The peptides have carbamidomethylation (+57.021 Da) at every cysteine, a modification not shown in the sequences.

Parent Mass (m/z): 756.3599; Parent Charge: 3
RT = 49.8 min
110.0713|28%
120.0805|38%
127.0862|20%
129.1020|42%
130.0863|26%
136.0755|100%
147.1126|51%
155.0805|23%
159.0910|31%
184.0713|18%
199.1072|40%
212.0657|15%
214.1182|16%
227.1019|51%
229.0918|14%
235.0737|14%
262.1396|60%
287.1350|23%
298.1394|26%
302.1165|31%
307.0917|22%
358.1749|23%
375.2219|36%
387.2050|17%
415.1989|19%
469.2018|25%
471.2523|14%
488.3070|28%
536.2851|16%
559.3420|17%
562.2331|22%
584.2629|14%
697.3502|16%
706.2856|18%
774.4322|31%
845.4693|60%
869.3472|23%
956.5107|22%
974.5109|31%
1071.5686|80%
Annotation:
y1 +K	147.1126
y2 +D	262.1396
y3 +I	375.2219
y4 +L	488.3070
y5 +A	559.3420
y7 +TN	774.4322
y8 +A	845.4693
y9 +E	974.5109
y10 +P	1071.5686
y10++	536.2851
b2 +GP	155.0805
b3 +M[Oxidation]	302.1165
b4 +I	415.1989
b5 +M[Oxidation]	562.2331
b7 +SG	706.2856
b8 +Y	869.3472
y1-H2O	129.1020
y1-NH3	130.0863
a2	127.0862
a4	387.2050
internal PE-CO	199.1072
internal VN	214.1182
internal PE	227.1019
internal NN	229.0918
internal M[Oxidation]S	235.0737
internal ATN	287.1350
internal PEA	298.1394
internal PM[Oxidation]I	358.1749
internal PEATNA	584.2629
Imm-Y	136.0755
ID: GPM[Oxidation]IM[Oxidation]SGYVNNPEATNALIDK (99%)
Mass error: -1.4 ppm
Share of listed intensity explained: 81%
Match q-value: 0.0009
Stretches of unproven order: G1-P2, S6-G7, V9-N11, T15-N16

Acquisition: Protein digestion was performed with trypsin. The peptide ions were fragmented by HCD; the mass spectrometer was Q Exactive.